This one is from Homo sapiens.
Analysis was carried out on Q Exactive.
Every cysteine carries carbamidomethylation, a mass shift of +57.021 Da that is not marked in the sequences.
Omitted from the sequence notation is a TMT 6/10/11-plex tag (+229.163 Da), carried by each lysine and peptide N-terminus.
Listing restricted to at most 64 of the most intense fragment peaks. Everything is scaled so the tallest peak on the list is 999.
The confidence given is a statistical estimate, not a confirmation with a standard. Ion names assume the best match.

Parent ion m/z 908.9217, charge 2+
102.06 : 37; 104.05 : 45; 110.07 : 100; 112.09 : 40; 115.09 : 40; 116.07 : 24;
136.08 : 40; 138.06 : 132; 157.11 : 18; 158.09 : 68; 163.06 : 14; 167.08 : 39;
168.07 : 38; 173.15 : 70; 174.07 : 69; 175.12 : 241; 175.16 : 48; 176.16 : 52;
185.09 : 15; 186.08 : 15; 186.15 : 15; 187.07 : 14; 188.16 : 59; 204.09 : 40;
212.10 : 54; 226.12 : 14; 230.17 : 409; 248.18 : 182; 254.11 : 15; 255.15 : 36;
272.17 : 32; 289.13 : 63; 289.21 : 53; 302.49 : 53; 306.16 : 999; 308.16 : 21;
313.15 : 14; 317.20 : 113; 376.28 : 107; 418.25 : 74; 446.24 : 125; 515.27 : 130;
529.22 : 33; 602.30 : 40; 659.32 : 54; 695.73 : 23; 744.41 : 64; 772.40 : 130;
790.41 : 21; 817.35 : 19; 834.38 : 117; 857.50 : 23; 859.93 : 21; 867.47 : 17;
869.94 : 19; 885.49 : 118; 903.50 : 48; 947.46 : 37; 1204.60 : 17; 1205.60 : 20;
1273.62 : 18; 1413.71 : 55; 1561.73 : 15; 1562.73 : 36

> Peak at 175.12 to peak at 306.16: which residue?
The spacing comes out at 131.04. That corresponds to methionine (M), residue mass 131.04.

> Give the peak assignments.
175.12: y1 +R
306.16: y2 +M
834.38: y7
947.46: y8 +L
1204.60: y11 +SGI
317.20: b1 +S
446.24: b2 +E
157.11: y1-H2O
158.09: y1-NH3
289.13: y2-NH3
817.35: y7-NH3
1273.62: y12-H3PO4
515.27: b3-H3PO4
602.30: b4-H3PO4
659.32: b5-H3PO4
772.40: b6-H3PO4
885.49: b7-H3PO4
1413.71: b12-H3PO4
289.21: a1
418.25: a2
859.93: parent-H3PO4++
212.10: PN internal
313.15: PNT internal
529.22: PNTTD internal
102.06: imm E
104.05: imm M
112.09: imm R-NH3
230.17: whole tag
1205.60: y11 M+1

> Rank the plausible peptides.
1. SES[Phospho]SGILPNTTDMR | fairly confident

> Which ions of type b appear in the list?
b1 and b2.

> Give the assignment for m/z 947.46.
That peak, m/z 947.46, is y8: the last 8 residues (LPNTTDMR), charge 1+.

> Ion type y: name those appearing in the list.
y1, y2, y7, y8 and y11.